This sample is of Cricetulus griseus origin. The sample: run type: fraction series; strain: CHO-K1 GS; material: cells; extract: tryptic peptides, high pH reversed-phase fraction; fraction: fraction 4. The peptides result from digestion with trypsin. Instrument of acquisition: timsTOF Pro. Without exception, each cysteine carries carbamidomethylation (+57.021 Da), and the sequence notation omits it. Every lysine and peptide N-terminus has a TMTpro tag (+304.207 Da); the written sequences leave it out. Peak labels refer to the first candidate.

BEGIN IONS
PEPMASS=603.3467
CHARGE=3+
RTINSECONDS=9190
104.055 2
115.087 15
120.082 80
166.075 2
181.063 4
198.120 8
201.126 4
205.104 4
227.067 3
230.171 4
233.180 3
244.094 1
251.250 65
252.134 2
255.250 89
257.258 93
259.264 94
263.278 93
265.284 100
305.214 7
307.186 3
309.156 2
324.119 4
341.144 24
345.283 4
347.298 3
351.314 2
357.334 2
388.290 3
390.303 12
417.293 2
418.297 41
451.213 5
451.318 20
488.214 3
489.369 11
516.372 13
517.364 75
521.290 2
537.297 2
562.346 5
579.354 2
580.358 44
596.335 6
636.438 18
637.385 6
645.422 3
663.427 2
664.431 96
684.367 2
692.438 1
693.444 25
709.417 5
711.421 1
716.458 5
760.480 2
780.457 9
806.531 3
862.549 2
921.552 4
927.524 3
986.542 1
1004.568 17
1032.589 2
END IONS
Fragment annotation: {"104.055": "immonium M", "120.082": "immonium F", "305.214": "intact tag", "451.318": "y1", "562.346": "y2-H2O", "580.358": "y2", "596.335": "b3", "637.385": "y3", "709.417": "b4", "780.457": "b5", "927.524": "b6"}
Best hit: YGALAFMLGEK (confidence 99%)
Modifications: only the fixed ones | Formula: C72[13C]14H136N14[15N]4O21S | Mass error: -0.9 ppm | Bonds covered: 7 of 10 | Neutral mass: 1807.018 Da